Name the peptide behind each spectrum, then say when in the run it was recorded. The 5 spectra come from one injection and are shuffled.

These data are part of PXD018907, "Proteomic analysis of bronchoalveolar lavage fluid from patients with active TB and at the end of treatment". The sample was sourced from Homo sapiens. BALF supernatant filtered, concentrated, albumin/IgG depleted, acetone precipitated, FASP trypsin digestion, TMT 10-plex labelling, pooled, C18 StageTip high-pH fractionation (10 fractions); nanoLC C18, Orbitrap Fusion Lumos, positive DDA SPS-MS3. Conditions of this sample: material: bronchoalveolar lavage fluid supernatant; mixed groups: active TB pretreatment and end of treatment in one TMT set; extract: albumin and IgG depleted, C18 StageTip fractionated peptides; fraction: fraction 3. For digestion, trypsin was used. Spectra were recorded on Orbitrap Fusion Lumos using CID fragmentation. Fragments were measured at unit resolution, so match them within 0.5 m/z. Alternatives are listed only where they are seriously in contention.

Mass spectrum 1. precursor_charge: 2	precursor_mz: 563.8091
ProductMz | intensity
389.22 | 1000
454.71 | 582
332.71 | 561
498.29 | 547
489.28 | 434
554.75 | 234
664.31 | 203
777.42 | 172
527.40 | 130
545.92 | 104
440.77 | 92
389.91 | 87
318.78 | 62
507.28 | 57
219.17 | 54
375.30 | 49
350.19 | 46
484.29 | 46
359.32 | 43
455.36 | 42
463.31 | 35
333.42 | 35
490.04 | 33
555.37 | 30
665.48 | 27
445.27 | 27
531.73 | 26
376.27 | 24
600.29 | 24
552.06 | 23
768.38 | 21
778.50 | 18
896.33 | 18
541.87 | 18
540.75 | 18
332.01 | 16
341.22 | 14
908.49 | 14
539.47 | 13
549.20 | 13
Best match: [+229.1629]-EPAHLMSL [99%]
Explained peaks:
389.22 → b5(2+)
454.71 → b6(2+)
332.71 → b4(2+)
498.29 → b7(2+)
554.75 → prec-H2O(2+)
664.31 → b4
777.42 → b5
527.40 → b3
219.17 → y2
350.19 → y3
359.32 → b1
463.31 → y4
665.48 → b4 13C
445.27 → y4-H2O
600.29 → y5
768.38 → y7
778.50 → b5 13C
908.49 → b6
Elution time: 65.7 minutes

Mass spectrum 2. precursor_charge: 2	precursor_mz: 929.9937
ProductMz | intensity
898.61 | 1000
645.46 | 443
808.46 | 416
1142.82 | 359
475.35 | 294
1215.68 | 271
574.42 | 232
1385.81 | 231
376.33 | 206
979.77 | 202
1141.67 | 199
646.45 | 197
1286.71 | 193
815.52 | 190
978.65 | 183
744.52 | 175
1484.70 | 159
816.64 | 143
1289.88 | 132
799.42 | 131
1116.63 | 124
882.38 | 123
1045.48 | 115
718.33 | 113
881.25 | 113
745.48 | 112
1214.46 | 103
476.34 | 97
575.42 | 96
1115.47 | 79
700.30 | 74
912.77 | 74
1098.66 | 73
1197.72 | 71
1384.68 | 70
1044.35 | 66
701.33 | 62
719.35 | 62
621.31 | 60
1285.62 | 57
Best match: EDPQTFYYAVAVVK[+229.1629] [99%]
Explained peaks:
645.46 → y4
808.46 → y12(2+)
475.35 → y2
574.42 → y3
376.33 → y1
1141.67 → y8
646.45 → y4 13C
815.52 → y6
978.65 → y7
744.52 → y5
718.33 → b6
881.25 → b7
1214.46 → b10
476.34 → y2 13C
575.42 → y3 13C
1115.47 → b9
700.30 → b6-H2O
1384.68 → b12
1044.35 → b8
719.35 → b6 13C
1285.62 → b11
Elution time: 88.6 minutes

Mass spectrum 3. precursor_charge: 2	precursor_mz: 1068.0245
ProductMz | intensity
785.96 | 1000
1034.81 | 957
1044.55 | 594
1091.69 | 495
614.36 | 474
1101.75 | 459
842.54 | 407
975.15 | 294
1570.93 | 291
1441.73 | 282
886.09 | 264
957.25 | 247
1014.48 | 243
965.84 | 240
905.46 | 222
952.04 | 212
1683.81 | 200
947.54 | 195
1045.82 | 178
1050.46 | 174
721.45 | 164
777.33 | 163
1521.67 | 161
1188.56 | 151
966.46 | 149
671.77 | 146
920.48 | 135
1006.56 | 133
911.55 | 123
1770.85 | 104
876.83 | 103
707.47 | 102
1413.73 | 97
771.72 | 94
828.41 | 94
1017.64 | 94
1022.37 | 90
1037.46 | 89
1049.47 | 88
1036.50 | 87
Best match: [+229.1629]-RLDYQEGPPGVEISC[+57.0215]W [99%]
Explained peaks:
785.96 → b12(2+)
1034.81 → b6
1044.55 → y9
1091.69 → b7
614.36 → b3
1101.75 → y10
842.54 → b13(2+)
1570.93 → b12
1441.73 → b11
886.09 → b14(2+)
905.46 → b5
1683.81 → b13
947.54 → y8
721.45 → b11(2+)
777.33 → b4
1521.67 → y13
1188.56 → b8
1006.56 → a6
1770.85 → b14
1413.73 → a11
1017.64 → b6-NH3
Elution time: 84.9 minutes

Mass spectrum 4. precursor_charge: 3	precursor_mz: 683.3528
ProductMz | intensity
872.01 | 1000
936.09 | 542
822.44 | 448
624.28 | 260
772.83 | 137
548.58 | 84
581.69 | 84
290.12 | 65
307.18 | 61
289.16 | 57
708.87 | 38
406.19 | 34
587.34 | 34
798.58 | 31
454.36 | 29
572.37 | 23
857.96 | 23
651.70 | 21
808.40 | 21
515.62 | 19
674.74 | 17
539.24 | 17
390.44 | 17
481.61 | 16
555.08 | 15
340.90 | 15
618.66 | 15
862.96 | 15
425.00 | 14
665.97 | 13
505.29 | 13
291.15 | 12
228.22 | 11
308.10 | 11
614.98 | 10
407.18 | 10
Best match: [+229.1629]-SHPEVSIEHLGQVVQC[+57.0215] [99%]
Explained peaks:
822.44 → b13(2+)
624.28 → b15(3+)
772.83 → b12(2+)
548.58 → b13(3+)
581.69 → b14(3+)
290.12 → y2-NH3
307.18 → y2
708.87 → b11(2+)
406.19 → y3
454.36 → b2
407.18 → y3 13C
Elution time: 63.3 minutes

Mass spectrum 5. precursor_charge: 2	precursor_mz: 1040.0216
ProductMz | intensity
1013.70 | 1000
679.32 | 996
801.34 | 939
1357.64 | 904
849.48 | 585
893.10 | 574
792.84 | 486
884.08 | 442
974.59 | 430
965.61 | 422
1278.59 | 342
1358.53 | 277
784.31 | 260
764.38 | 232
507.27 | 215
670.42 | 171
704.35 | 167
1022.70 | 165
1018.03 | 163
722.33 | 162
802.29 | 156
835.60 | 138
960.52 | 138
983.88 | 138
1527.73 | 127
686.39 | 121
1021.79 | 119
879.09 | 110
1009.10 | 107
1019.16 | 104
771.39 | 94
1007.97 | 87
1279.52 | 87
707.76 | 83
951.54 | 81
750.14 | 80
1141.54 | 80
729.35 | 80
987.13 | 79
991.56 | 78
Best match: [+229.1629]-NWRDPDQTDGLGLSYL [99%]
Explained peaks:
679.32 → b9(2+)
801.34 → b4
1357.64 → b9
849.48 → b13(2+)
893.10 → b14(2+)
792.84 → b12(2+)
974.59 → b15(2+)
1278.59 → y12
1358.53 → b9 13C
784.31 → b4-NH3
764.38 → b11(2+)
704.35 → y7-H2O
722.33 → y7
802.29 → b4 13C
1527.73 → b11
686.39 → b3
1279.52 → y12 13C
1141.54 → b7
Elution time: 91.4 minutes